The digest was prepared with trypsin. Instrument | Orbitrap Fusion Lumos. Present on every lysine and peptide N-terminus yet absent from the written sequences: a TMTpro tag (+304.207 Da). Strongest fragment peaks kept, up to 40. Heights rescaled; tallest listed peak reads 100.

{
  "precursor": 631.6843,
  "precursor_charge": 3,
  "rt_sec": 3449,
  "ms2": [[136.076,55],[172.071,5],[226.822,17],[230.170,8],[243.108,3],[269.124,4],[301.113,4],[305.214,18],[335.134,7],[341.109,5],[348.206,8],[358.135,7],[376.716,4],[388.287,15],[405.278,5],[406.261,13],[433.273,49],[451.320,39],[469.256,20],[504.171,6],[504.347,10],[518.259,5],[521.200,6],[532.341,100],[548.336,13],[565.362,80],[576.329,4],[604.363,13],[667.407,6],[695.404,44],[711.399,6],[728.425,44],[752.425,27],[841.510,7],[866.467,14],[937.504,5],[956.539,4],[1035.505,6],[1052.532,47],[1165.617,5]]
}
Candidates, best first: {"QVYGNAN(+0.98)LYNK": "99%"}
PTMs: deamidation on N7; Calculated mass: 1892.0289 Da; Explained intensity: 83%; Backbone bonds with an ion: 10 of 10; Observed mass: 1892.031 Da; Order taken from the database: none
Fragment assignments: 532.341 [b2+] | 565.362 [y2+] | 136.076 [imm(Y)] | 433.273 [b1+] | 1052.532 [b7+] | 728.425 [y3+] | 695.404 [b3+] | 451.320 [y1+] | 752.425 [b4+] | 305.214 [tag ion] | 866.467 [b5+] | 548.336 [y2-NH3+] | 504.347 [a2+] | 841.510 [y4+] | 358.135 [internal GNAN(+0.98)] | 335.134 [internal YGN] | 667.407 [a3+] | 711.399 [y3-NH3+] | 1035.505 [b7-NH3+] | 1165.617 [b8+] | 937.504 [b6+] | 172.071 [internal GN] | 405.278 [a1+] | 301.113 [internal NAN(+0.98)] | 956.539 [y5+] | 243.108 [internal GNA]